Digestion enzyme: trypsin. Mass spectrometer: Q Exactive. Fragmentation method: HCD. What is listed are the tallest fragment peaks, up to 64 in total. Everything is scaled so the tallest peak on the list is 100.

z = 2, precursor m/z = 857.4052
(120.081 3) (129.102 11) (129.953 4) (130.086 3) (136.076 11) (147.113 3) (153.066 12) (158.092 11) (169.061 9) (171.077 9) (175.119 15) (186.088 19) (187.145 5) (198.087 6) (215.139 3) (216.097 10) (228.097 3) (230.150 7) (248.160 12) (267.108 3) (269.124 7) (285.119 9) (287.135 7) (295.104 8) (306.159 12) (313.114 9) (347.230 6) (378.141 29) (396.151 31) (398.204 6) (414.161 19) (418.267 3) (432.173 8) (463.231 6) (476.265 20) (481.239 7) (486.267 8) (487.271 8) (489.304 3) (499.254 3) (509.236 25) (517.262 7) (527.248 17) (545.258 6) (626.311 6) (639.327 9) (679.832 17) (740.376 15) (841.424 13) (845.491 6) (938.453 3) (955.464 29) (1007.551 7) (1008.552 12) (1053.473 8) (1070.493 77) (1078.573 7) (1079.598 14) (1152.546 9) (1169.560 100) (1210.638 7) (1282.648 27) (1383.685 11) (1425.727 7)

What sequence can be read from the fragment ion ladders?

The precursor at m/z 857.4052, charge 2+, has a neutral mass of 1712.796 Da.

y-ion ladder, read starting at the C-terminus, from H2O plus a proton (19.018):
y1 175.119: +156.101 = R
y2 306.159: +131.040 = M
y4 476.265: +170.106 = possibly A + V, or G + L/I
y5 639.327: +163.062 = Y
y6 740.376: +101.049 = T
y7 841.424: +101.048 = T
y8 955.464: +114.040 = N
y9 1070.493: +115.029 = D
y10 1169.560: +99.067 = V
y11 1282.648: +113.088 = L/I
y12 1383.685: +101.037 = T
The gap from the last y ion to the whole peptide (MH+) is 330.12, which corresponds to a gap (residues unknown)

Reading from the N-terminal end, the b series starts at a proton (1.007):
b 432.173: +431.166 = a gap (residues unknown)
b 545.258: +113.085 = L/I

That gives <gap 330.12>TLVDNTTY<gap 170.106>MR; these steps do not settle the rest. L stands for leucine or isoleucine, which have the same mass.

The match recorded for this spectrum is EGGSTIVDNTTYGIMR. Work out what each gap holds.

The gap of 330.12 is EGGS, calculated 330.118.
The gap of 170.106 is GI, calculated 170.106.
Its calculated mass is 1712.804 Da, and the precursor gives 1712.796.

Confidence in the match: confident, 99%
Matched peaks:
- 1169.560: y10
- 1070.493: y9
- 955.464: y8
- 1282.648: y11
- 476.265: y4
- 414.161: b5-H2O
- 527.248: b6-H2O
- 175.119: y1
- 740.376: y6
- 841.424: y7
- 306.159: y2
- 158.092: y1-NH3
- 136.076: imm Y
- 1383.685: y12
- 216.097: a3
- 639.327: y5
- 169.061: b2-H2O
- 313.114: b4-H2O
- 1053.473: y9-NH3
- 432.173: b5
- 517.262: a6
- 545.258: b6
- 626.311: b7-H2O
- 187.145: int(TI-CO)
- 215.139: int(TI)